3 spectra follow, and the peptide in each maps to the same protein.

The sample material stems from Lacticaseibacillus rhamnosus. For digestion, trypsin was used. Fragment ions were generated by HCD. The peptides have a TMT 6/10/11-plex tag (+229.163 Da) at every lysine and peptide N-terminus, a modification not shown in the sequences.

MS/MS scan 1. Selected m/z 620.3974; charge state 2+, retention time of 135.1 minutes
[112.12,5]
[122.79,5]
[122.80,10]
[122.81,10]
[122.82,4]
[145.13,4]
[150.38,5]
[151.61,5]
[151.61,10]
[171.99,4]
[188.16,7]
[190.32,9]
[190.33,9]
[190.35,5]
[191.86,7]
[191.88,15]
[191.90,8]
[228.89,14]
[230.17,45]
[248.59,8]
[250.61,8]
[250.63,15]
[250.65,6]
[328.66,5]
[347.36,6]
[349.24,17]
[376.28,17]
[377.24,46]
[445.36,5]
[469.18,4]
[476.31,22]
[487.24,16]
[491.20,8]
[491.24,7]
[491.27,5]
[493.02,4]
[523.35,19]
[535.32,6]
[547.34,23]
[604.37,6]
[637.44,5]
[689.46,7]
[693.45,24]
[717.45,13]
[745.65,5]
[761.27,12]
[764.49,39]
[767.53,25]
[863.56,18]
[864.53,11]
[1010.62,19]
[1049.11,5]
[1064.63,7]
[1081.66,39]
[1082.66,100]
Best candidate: FVAGLFK
Estimated probability: 99%
Annotation: b1 (377.24), tag ion (230.17), y5 (764.49), y4 (693.45), b3 (547.34), b2 (476.31), y2 (523.35), y6 (863.56), y1 (376.28), a1 (349.24), b5 (717.45), b6 (864.53), a5 (689.46), b4 (604.37)

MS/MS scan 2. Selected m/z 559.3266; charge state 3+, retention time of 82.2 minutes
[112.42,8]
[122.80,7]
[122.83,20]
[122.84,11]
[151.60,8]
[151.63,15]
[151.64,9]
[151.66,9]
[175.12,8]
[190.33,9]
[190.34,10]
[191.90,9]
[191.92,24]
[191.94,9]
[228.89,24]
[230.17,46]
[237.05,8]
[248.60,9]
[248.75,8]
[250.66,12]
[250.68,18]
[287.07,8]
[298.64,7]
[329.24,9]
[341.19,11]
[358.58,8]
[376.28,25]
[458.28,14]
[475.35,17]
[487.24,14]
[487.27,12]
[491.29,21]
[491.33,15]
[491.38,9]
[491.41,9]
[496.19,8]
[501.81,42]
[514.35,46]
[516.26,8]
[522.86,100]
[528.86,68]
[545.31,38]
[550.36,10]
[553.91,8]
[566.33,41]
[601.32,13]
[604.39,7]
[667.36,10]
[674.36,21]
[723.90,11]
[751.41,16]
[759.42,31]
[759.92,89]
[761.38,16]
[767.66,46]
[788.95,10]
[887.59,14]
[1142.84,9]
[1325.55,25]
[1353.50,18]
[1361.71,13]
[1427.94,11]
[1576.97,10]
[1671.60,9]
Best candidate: LSDELREEVK
Estimated probability: 99%
Annotation: tag ion (230.17), y6(2+) (501.81), y7(2+) (566.33), b3 (545.31), y1 (376.28), b4 (674.36), y2 (475.35), b8(2+) (601.32), y9(2+) (667.36), y3 (604.39)

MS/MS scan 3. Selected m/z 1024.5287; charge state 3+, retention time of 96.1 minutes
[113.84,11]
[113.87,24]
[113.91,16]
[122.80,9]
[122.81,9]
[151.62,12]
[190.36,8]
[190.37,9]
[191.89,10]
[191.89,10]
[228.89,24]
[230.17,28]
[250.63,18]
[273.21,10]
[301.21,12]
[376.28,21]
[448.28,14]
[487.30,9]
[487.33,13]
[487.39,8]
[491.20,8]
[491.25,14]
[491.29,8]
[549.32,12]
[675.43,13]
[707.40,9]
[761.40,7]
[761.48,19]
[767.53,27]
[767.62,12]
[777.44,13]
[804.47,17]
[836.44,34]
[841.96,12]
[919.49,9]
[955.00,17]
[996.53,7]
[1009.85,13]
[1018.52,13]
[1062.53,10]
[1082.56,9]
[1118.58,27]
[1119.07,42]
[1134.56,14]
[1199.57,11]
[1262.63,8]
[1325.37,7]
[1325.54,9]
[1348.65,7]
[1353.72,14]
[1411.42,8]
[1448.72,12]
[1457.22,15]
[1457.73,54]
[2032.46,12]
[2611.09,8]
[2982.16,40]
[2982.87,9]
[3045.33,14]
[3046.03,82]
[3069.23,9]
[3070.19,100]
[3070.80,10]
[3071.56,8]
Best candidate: AFTGTEPETPEENKYDEGLEK
Estimated probability: 99%
Annotation: y15(2+)+i (1119.07), b6 (836.44), tag ion (230.17), y15(2+) (1118.58), y1 (376.28), y12(2+) (955.00), y5 (804.47), b2 (448.28), b16(2+) (1134.56), p-18(3+) (1018.52), y4 (675.43), y9(2+) (777.44), b1 (301.21), y10(2+) (841.96), b3 (549.32), a1 (273.21), b8 (1062.53), y6 (919.49), b5 (707.40), y7 (1082.56), p (3071.56), b20(2+) (1348.65), y13-18(2+) (996.53)

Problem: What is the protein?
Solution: Signal recognition particle receptor FtsY (ftsY, A0AB74IC83).

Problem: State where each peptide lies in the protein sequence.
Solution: AFTGTEPETPEENKYDEGLEK (10-30), LSDELREEVK (74-83), FVAGLFK (318-324).

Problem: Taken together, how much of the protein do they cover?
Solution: 38 of its 331 residues (11%).